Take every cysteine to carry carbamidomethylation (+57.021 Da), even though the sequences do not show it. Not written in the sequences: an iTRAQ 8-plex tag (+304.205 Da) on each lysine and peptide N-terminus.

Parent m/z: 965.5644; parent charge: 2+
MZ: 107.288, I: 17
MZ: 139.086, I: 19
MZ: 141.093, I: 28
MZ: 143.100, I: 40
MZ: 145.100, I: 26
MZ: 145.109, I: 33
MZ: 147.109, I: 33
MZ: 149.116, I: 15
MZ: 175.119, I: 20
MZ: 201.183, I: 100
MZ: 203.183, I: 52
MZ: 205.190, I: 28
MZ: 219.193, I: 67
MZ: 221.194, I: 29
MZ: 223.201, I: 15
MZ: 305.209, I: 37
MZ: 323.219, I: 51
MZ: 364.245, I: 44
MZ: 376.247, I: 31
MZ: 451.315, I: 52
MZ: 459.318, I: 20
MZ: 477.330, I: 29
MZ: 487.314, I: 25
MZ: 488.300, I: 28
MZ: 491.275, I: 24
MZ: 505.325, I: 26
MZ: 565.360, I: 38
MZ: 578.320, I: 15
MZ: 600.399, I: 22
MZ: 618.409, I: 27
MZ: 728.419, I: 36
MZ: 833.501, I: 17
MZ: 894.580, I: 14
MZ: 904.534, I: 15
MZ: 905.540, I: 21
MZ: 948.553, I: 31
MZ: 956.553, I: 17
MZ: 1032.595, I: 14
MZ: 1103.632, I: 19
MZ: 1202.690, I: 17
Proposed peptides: {"SLISGAAQAVYNK": 0.99}
Elemental formula: C72[13C]14H144N22[15N]2O25
Monoisotopic mass: 1929.1145 Da
Precursor mass error: -0.1 ppm
Backbone bonds with an ion: 9 of 12
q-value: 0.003
Protein: Phycocyanin alpha subunit (cpcA1, B0JHB6)
Protein positions: 50-62
Species: Microcystis aeruginosa
Neutral mass: 1929.114 Da
Fragment ions:
y1	451.315
a1	364.245
y2	565.360
tag ion	305.209
y3	728.419
a2	477.330
b3	618.409
b2	505.325
b2-H2O	487.314
b3-H2O	600.399
b9	1103.632
parent-H2O++	956.553
b10	1202.690
b6	833.501
b7	904.534
b8	1032.595

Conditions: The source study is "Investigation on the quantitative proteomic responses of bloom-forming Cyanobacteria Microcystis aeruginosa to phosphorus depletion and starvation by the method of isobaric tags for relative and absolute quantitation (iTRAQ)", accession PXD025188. The sample originates from Microcystis aeruginosa. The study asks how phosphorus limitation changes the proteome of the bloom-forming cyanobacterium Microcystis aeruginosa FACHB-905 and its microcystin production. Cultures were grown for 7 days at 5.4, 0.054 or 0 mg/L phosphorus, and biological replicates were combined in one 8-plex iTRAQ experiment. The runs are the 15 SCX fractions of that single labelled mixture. The sample: strain: FACHB-905; material: cells; medium: BG-11 with varied phosphorus; time: 7 days; mixed conditions: phosphorus 5.4 mg/L (2 replicates), 0.054 mg/L (3 replicates), 0 mg/L (3 replicates); fraction: SCX fraction 6. The proteins had been digested by trypsin. Acquired on Q Exactive HF with HCD.